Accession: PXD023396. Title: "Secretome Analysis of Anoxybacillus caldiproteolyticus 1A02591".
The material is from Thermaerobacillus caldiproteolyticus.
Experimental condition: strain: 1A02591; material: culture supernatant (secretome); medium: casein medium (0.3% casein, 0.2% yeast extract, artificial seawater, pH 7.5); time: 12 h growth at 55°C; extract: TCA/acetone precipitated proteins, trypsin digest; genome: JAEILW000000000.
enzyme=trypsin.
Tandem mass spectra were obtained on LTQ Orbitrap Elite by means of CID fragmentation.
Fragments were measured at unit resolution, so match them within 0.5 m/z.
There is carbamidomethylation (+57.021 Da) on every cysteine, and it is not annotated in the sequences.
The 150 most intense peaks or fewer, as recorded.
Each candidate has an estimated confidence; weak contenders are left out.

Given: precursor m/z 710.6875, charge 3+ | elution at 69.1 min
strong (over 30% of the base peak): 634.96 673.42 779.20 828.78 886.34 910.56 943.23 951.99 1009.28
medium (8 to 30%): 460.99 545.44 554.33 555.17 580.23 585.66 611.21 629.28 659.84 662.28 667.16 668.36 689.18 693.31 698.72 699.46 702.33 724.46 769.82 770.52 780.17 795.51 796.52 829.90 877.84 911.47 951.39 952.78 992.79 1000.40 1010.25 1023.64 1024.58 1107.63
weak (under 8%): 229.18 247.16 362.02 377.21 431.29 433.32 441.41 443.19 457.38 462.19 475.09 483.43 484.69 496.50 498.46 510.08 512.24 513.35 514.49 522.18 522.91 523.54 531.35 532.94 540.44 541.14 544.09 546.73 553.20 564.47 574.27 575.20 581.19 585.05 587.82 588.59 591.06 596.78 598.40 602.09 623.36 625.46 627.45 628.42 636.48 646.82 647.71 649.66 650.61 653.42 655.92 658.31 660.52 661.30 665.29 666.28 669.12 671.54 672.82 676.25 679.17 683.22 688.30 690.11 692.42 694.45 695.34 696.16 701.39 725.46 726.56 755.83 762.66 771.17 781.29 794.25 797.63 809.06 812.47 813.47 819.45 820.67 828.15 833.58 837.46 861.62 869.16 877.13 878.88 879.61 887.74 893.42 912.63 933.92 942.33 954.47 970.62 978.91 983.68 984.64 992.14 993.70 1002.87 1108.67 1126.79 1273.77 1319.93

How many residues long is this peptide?
Peptide length = 19 residues.

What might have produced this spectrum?
1) IDMDVHTGTHIDAPLHMVK, 0.99

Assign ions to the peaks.
m/z 377.21: y3
m/z 627.45: y5
m/z 724.46: y6
m/z 795.51: y7
m/z 910.56: y8
m/z 1023.64: y9
m/z 779.20: y14 2+
m/z 828.78: y15 2+
m/z 886.34: y16 2+
m/z 951.39: y17 2+
m/z 634.96: y17 3+
m/z 1009.28: y18 2+
m/z 673.42: y18 3+
m/z 574.27: b5
m/z 812.47: b7
m/z 970.62: b9
m/z 1107.63: b10
m/z 554.33: b10 2+
m/z 611.21: b11 2+
m/z 668.36: b12 2+
m/z 943.23: b17 2+
m/z 992.79: b18 2+
m/z 662.28: b18 3+
m/z 693.31: b6-H2O
m/z 545.44: b10-H2O 2+
m/z 877.84: b16 2+ or y16-NH3 2+
m/z 694.45: b6-H2O iso1
m/z 725.46: y6 iso1
m/z 796.52: y7 iso1
m/z 813.47: b7 iso1
m/z 911.47: y8 iso1
m/z 1024.58: y9 iso1
m/z 1108.67: b10 iso1

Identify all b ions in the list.
b5, b7, b9, b10, b11, b12, b17 and b18.